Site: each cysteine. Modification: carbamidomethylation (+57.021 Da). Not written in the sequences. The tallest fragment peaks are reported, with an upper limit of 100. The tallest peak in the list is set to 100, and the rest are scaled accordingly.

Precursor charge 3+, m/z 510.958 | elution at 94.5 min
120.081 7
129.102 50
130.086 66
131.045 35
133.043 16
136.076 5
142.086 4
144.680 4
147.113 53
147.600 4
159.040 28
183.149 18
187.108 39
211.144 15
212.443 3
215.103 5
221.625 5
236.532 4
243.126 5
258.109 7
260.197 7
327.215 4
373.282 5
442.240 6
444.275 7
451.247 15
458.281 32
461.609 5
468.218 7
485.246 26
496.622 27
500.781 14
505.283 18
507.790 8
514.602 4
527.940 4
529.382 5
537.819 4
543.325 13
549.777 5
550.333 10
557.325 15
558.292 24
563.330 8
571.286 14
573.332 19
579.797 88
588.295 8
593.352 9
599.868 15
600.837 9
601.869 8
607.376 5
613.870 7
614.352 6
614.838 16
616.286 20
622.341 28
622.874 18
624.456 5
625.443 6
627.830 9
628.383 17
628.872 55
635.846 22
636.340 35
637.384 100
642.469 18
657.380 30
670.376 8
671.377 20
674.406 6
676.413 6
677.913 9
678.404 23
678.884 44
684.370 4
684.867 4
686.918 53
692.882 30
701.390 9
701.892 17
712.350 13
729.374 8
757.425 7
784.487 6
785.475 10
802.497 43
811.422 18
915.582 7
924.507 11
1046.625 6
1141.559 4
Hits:
1) [+43.0058]-DVARMICLRIIK, probability 0.90
Formula: C65H119N21O17S2; Calculated mass: 1529.8534 Da; Explained intensity: 60%; Cleavages seen: 11 of 11; Taxon: Trichoplusia ni; Neutral mass: 1529.852 Da
Peak identities: 147.113 -> y1, 260.197 -> y2, 373.282 -> y3, 529.382 -> y4, 642.469 -> y5, 802.497 -> y6, 915.582 -> y7, 1046.625 -> y8, 601.869 -> y9++, 637.384 -> y10++, 686.918 -> y11++, 458.281 -> y11+++, 159.040 -> b1, 258.109 -> b2, 485.246 -> b4, 243.126 -> b4++, 616.286 -> b5, 729.374 -> b6, 579.797 -> b9++, 636.340 -> b10++, 692.882 -> b11++, 129.102 -> y1-H2O, 130.086 -> y1-NH3, 625.443 -> y5-NH3, 785.475 -> y6-NH3, 593.352 -> y9-NH3++, 628.872 -> y10-NH3++, 678.404 -> y11-NH3++, 468.218 -> b4-NH3, 712.350 -> b6-NH3, 1141.559 -> b9-NH3, 571.286 -> b9-NH3++, 627.830 -> b10-NH3++, 684.370 -> b11-NH3++, 131.045 -> a1, 588.295 -> a5, 505.283 -> p-NH3+++, 327.215 -> VAR internal, 133.043 -> immonium C(cam), 684.867 -> b11-NH3++ M+1

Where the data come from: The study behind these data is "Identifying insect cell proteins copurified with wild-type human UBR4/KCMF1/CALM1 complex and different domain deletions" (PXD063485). The sample was obtained from Trichoplusia ni. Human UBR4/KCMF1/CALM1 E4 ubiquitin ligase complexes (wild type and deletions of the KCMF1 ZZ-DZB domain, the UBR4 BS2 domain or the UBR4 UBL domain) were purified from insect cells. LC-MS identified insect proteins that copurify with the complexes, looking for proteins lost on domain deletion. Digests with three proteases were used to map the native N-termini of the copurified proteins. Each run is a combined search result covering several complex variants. The protein sample was treated with trypsin for digestion. Acquired on Orbitrap Exploris 480 with HCD.